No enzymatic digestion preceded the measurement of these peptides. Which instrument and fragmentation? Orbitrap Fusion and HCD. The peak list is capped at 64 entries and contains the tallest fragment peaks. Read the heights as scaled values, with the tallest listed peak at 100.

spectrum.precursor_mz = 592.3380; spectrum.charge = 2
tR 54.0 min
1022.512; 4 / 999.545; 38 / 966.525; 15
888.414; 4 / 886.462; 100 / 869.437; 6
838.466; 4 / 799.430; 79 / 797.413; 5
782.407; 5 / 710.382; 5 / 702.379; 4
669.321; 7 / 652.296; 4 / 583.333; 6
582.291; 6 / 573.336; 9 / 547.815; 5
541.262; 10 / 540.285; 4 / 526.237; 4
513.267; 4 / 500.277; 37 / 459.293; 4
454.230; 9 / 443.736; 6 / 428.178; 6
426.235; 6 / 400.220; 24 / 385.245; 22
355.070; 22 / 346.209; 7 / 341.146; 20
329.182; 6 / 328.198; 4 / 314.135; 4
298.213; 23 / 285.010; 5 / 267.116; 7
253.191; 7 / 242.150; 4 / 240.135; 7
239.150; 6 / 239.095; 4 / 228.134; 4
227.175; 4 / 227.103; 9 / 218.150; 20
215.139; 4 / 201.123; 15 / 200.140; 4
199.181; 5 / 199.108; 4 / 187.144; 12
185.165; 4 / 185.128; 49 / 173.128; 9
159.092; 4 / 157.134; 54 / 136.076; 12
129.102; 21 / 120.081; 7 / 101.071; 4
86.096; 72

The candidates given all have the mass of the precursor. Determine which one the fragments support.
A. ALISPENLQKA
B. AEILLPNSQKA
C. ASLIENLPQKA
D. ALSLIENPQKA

Choice A (ALISPENLQKA). For the b and y ions, the match counts are 17 for A, 5 for B, 8 for C and 11 for D.

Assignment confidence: 0.99
Peak labels: y2 +KA (218.15), y3 +Q (346.21), y4 +L (459.29), y5 +N (573.34), y6 +E (702.38), y7 +P (799.43), y7++ (400.22), y8 +S (886.46), y8++ (443.74), y9 +I (999.55), y9++ (500.28), b2 +AL (185.13), b3 +I (298.21), b4 +S (385.25), b8 (838.47), b9 +Q (966.53), b10++ +K (547.82), y2-H2O (200.14), y2-NH3 (201.12), y3-H2O (328.20), y3-NH3 (329.18), y7-NH3 (782.41), y8-NH3 (869.44), a2 (157.13), prec-H2O++ (583.33), PE-CO internal (199.11), LI-CO internal (199.18), PE internal (227.10), LI internal (227.18), NL internal (228.13), LQ internal (242.15), SPE internal (314.14), PEN internal (341.15), SPEN internal (428.18), PENL internal (454.23), PENLQ internal (582.29), PENLQK internal (710.38), immonium L/I (86.10), immonium Q (101.07)